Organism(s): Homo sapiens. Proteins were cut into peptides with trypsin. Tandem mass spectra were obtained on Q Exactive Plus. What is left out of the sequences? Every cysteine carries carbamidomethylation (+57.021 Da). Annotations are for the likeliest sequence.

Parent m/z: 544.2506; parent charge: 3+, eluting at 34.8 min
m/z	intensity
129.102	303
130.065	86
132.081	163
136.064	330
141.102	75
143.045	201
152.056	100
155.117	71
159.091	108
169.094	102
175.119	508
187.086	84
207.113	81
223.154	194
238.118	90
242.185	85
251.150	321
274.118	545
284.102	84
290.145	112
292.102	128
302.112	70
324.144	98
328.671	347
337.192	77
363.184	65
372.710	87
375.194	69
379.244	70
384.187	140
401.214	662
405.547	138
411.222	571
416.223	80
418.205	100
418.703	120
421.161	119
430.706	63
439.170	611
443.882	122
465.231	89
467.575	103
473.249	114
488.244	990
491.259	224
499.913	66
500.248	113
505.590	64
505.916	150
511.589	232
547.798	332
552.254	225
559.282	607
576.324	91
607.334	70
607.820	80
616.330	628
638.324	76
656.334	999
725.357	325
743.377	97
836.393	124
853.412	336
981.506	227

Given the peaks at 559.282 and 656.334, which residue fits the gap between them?
The observed gap, 97.052, agrees with the residue mass of proline (P), 97.053.

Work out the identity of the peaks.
{"175.119": "y1 +R", "401.214": "y3 +PE", "488.244": "y4 +S", "559.282": "y5 +A", "656.334": "y6 +P", "328.671": "y6^2+", "443.882": "y11^3+", "302.112": "b2 +DW", "439.170": "b3 +H", "552.254": "b4 +L", "384.187": "y3-17", "638.324": "y6-18", "725.357": "y7-98", "363.184": "y7-98^2+", "853.412": "y8-98", "981.506": "y9-98", "491.259": "y9-98^2+", "547.798": "y10-98^2+", "616.330": "y11-98^2+", "284.102": "b2-18", "421.161": "b3-18", "274.118": "a2", "511.589": "prec-98^3+", "223.154": "HL-28 internal", "242.185": "LK internal", "251.150": "HL internal", "324.144": "WH internal", "379.244": "HLK internal", "159.091": "Imm-W"}

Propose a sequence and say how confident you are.
DWHLKQS[Phospho]PASPER, probability 0.99